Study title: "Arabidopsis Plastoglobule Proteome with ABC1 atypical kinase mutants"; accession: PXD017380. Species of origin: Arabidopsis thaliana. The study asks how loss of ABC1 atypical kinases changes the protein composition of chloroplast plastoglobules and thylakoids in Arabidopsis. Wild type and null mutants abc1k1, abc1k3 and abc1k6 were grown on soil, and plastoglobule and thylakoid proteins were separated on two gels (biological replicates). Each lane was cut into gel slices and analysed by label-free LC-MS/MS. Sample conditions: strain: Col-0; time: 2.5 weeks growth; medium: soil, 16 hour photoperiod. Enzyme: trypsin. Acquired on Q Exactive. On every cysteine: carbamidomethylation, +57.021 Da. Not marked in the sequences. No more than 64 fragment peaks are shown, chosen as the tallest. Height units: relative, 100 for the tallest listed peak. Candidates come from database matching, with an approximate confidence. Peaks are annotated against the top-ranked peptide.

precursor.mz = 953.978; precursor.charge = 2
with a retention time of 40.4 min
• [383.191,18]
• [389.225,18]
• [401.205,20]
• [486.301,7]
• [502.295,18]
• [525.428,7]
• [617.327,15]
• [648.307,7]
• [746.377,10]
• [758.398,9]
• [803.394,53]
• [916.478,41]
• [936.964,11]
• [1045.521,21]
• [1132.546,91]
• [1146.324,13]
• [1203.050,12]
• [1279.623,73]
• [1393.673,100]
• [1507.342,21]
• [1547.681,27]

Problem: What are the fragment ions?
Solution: 502.295 y5 | 617.327 y6 +D | 746.377 y7 +E | 803.394 y8 +G | 916.478 y9 +L | 1045.521 y10 +E | 1132.546 y11 +S | 1279.623 y12 +F | 1393.673 y13 +N | 401.205 b4 | 383.191 b4-H2O

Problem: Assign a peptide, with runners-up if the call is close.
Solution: EITGINFSELGEDLGNAK
Probability correct: 0.99

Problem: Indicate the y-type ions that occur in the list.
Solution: y5, y6, y7, y8, y9, y10, y11, y12 and y13.